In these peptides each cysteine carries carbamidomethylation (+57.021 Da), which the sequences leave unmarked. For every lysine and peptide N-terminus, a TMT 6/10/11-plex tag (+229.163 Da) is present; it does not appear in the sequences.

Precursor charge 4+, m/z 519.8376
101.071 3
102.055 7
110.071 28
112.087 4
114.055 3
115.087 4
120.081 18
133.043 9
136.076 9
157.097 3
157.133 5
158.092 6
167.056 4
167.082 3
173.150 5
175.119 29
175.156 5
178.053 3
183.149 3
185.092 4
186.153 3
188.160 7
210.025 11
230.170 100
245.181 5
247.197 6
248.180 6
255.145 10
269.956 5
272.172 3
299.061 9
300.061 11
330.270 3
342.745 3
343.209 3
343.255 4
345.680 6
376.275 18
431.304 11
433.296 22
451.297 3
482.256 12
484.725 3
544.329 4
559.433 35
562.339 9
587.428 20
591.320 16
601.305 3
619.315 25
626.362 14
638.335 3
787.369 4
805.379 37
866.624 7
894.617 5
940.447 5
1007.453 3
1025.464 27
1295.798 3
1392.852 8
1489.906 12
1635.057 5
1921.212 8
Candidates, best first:
1. KPPLAQKPSVAPR	0.99
Molecular formula: C87[13C]12H169N22[15N]3O22 | Theoretical neutral mass: 2075.3188 Da | Mass error: +1.2 ppm | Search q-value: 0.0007 | Residues the ladder does not order: A5-K7, P8-S9
Peak assignments:
101.071,immonium Q
112.087,immonium R-NH3
158.092,y1-NH3
175.119,y1
230.170,tag ion
255.145,y2-NH3
272.172,y2
342.745,b2++
343.209,y3
559.433,a1
587.428,b1
626.362,y6
866.624,a4
894.617,b4
1295.798,y10
1392.852,y11
1489.906,y12
1635.057,b9

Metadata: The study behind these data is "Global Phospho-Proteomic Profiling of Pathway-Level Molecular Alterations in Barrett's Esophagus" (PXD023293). In terms of species, the sample is from Homo sapiens. Sample details: material: esophageal biopsy; multiplexed: Barrett's esophagus, paired adjacent normal and non-Barrett's control biopsies. The sample was digested using trypsin. What were the spectra measured on? Q Exactive HF-X. Where isotope peaks gave a fragment's charge, it was converted to its singly charged m/z.